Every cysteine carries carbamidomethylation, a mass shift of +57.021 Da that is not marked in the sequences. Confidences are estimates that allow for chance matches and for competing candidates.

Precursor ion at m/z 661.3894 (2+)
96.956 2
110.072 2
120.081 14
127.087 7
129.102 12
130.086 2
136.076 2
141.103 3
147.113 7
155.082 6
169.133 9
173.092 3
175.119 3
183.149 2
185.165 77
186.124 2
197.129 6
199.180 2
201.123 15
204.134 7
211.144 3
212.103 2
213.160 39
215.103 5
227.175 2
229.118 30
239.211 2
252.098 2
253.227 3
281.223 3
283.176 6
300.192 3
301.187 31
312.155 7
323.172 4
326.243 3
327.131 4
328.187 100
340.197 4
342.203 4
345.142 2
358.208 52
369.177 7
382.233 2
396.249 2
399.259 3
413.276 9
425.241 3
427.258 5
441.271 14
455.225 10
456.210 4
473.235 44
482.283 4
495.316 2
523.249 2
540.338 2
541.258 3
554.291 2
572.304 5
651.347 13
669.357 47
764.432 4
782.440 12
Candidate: LVDLVIPVN(+0.98)GPGK
Match probability: 99%
Chemical formula: C61H104N14O18
Theoretical neutral mass: 1320.7653 Da
Matched intensity: 86%
Measured neutral mass: 1320.764 Da
Marked peaks:
147.113	y1
204.134	y2
301.187	y3
358.208	y4
473.235	y5
572.304	y6
669.357	y7
782.440	y8
213.160	b2
328.187	b3
441.271	b4
540.338	b5
129.102	y1-H2O
130.086	y1-NH3
186.124	y2-H2O
283.176	y3-H2O
340.197	y4-H2O
456.210	y5-NH3
185.165	a2
300.192	a3
413.276	a4
127.087	internal GP-CO
155.082	internal GP
169.133	internal PV-CO
183.149	internal IP-CO
197.129	internal PV
201.123	internal DL-CO
211.144	internal IP
212.103	internal GPG
215.103	internal VD
229.118	internal DL
312.155	internal PVN(+0.98)
326.243	internal LVI
327.131	internal N(+0.98)GPG
369.177	internal PVN(+0.98)G
425.241	internal IPVN(+0.98)
427.258	internal VDLV
523.249	internal PVN(+0.98)GPG

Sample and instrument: The protease here was trypsin. Fragmentation technique: HCD.